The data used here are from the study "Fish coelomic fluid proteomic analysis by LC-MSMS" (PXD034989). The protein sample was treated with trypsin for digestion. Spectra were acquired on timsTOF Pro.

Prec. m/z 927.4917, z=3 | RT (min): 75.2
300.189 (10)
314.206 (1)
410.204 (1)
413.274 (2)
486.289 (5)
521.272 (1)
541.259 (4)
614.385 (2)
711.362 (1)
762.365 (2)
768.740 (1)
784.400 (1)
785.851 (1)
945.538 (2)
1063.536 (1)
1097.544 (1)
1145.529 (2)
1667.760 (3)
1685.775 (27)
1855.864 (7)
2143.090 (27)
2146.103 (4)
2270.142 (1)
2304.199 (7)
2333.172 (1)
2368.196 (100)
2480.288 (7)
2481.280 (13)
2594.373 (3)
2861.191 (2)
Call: SVLIPQPSLEDTEQANIM[Oxidation]AIKPELK
How sure: probable, 90%
Other contenders: none
PTMs: oxidation on M18 | Molecular formula: C122H206N30O41S | Monoisotopic mass: 2779.4677 Da | Bond coverage: 7 of 24 | Protein: Zona pellucida sperm-binding protein 3 (LOC113072648, A0A6P6MYM3) | Position in protein: 482-506 | Neutral mass: 2779.453 Da | Order not shown by the fragments: S1-V2, P5-Q6, P7-I17, M18-I20, P22-K25
Fragment ions: b3 at 300.189 | int PQPS at 410.204 | b4 at 413.274 | y4 at 486.289 | y5 at 614.385 | y8 at 945.538 | y19-NH3 2+ at 1063.536 | y19 at 2143.090 | y21-CH4SO at 2304.199 | y21 at 2368.196 | y22 at 2481.280 | y23 at 2594.373